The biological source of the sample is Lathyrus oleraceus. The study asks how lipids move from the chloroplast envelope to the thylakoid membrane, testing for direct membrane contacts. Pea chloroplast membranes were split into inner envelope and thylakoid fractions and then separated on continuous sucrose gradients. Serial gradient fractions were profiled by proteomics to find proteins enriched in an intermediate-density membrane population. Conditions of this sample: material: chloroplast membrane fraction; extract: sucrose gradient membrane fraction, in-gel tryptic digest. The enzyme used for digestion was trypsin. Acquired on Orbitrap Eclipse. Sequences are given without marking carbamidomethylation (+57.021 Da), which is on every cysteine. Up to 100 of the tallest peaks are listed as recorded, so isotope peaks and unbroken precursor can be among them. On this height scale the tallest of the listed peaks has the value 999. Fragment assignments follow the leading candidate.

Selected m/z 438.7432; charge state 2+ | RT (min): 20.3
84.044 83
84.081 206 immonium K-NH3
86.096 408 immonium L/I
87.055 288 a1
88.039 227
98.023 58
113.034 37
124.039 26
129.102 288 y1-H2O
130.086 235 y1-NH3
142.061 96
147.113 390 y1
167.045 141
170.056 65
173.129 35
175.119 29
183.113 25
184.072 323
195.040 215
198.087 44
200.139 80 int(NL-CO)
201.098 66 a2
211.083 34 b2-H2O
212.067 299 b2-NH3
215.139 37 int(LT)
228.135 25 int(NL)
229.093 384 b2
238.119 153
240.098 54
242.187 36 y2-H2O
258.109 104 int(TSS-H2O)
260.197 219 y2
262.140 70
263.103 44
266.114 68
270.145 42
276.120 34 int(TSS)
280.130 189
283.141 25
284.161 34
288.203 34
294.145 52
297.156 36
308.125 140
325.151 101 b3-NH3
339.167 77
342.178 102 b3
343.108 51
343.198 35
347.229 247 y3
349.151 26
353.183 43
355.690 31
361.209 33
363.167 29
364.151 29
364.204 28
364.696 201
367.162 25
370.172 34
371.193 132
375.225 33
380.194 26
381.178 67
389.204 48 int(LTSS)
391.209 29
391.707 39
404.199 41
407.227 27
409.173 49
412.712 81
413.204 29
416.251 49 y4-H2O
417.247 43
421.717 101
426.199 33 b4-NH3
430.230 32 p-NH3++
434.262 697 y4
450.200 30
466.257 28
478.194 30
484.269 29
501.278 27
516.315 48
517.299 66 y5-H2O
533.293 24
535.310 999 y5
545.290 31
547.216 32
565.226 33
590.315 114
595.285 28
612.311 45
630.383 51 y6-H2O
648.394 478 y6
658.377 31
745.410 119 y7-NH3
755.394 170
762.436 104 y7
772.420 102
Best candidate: NNLTSSLK (99%)
Mods: none | Elemental formula: C36H65N11O14 | Calculated monoisotopic mass: 875.4712 Da | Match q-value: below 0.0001 | Organism: Pisum sativum | Order not shown by the fragments: none
Another precursor seems to contribute: KNPGSQIGSAIDK, charge 3, m/z 438.91; its peaks: y2 262.140, y3 375.225, y5 533.293, y6 590.315, b6 612.311